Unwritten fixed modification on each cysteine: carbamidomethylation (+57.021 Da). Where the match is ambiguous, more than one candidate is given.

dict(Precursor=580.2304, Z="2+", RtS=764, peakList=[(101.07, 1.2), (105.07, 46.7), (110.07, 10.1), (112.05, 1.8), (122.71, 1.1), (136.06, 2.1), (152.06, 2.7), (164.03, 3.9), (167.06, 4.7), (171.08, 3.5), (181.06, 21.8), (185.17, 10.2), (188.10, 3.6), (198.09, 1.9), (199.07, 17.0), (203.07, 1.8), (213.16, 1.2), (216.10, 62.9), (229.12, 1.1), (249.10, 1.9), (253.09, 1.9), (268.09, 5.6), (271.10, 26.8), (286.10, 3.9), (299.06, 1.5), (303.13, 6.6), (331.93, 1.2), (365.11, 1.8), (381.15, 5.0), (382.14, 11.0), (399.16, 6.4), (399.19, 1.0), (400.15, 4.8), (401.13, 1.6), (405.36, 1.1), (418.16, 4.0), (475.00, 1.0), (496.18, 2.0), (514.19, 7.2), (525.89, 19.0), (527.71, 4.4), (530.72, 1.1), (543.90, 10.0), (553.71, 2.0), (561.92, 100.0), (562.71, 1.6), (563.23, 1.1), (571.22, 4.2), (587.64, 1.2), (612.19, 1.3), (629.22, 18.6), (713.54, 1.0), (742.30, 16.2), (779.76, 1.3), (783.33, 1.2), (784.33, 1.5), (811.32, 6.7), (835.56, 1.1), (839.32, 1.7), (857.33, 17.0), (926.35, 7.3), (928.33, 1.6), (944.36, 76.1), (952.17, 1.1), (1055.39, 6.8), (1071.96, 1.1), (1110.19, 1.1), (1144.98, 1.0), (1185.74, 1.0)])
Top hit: SQSDLDDQHD
Reliability: 0.99
Runners-up: nothing close
Mods: none
Precursor mass error: +3.2 ppm
Intensity explained: 55%
Cleavages seen: 7 of 9
Source protein: ARF GTPase-activating protein GIT1 (GIT1, Q9Y2X7)
Location: 373-382
Neutral mass: 1158.446 Da
Order not shown by the fragments: S1-Q2, H9-D10
Identified fragments:
ion	m/z
y8	944.36
b2	216.10
y2	271.10
y5	629.22
b2-17	199.07
y7	857.33
y6	742.30
y3-17	382.14
immonium H	110.07
y8-18	926.35
y4	514.19
y9-17	1055.39
b3	303.13
y3	399.16
y3-18	381.15
b4-18	400.15
y9-18(2+)	527.71
precursor-18(2+)	571.22
b4	418.16
b3-17	286.10
a2	188.10
y4-18	496.18
b2-18	198.09
y2-18	253.09
int. SD	203.07
y7-18	839.32
b4-17	401.13
y5-17	612.19
immonium Q	101.07
int. DL	229.12

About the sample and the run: Source organism: Homo sapiens. The sample: strain: SH-SY5Y; material: cells; genotype: tetracycline-inducible TrkA expression, induced; treatment: NGF with and without cycloheximide, unstimulated control (SILAC mix); method: Q Exactive, triple SILAC labelling; extract: phosphopeptides, SCX fractionation and TiO2 enrichment; silac time points: 0 min, 120 min, 120 min with cycloheximide; fraction: SCX S02_S12. The data were collected using HCD fragmentation.